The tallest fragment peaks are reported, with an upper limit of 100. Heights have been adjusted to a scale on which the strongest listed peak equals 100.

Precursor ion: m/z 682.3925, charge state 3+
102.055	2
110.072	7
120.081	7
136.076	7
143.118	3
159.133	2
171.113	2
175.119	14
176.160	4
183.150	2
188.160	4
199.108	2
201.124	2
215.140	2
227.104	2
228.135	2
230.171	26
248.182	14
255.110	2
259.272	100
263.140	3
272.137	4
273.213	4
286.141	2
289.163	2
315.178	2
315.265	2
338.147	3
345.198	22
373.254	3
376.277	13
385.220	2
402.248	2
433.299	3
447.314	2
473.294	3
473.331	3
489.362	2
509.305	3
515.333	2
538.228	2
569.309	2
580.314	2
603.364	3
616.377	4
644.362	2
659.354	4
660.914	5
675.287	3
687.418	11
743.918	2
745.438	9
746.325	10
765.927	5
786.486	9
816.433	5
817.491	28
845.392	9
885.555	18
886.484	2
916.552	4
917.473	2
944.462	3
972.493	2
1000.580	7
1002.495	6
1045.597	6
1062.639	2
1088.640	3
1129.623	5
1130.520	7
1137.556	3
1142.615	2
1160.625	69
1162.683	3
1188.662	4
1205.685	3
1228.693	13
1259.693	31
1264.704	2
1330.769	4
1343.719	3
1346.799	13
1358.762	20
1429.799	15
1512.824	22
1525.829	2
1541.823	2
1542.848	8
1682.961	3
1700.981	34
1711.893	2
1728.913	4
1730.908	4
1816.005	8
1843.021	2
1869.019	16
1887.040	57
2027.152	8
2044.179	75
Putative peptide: [TMT6plex]-N[Deamidated]K[TMT6plex]DVEDVVATILNR
Assignment confidence: very strong, 99%
Modifications: a TMT 6/10/11-plex tag on the N-terminus, deamidation on N1 and a TMT 6/10/11-plex tag on K2; Chemical formula: C83[13C]8H155N21[15N]2O29; Monoisotopic mass: 2044.1570 Da; Precursor mass error: -0.7 ppm; Observed mass: 2044.156 Da
Annotated peaks: 175.119 (y1) | 289.163 (y2) | 402.248 (y3) | 515.333 (y4) | 616.377 (y5) | 687.418 (y6) | 786.486 (y7) | 885.555 (y8) | 1000.580 (y9) | 1129.623 (y10) | 1228.693 (y11) | 1343.719 (y12) | 1700.981 (y13) | 345.198 (b1) | 817.491 (b3) | 916.552 (b4) | 1045.597 (b5) | 1160.625 (b6) | 1259.693 (b7) | 1358.762 (b8) | 1429.799 (b9) | 765.927 (b10^2) | 272.137 (y2-NH3) | 385.220 (y3-NH3) | 1682.961 (y13-H2O) | 1142.615 (b6-H2O) | 1512.824 (b10-H2O) | 1330.769 (a8) | 102.055 (imm(E)) | 230.171 (whole tag)

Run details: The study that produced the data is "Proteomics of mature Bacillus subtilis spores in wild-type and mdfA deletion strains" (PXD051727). The material is from Bacillus subtilis PY79. Conditions of this sample: strain: PY79; material: mature spores; extract: high pH reversed-phase peptide fraction; fraction: 4. Digestion enzyme: trypsin. The data come from Orbitrap Fusion.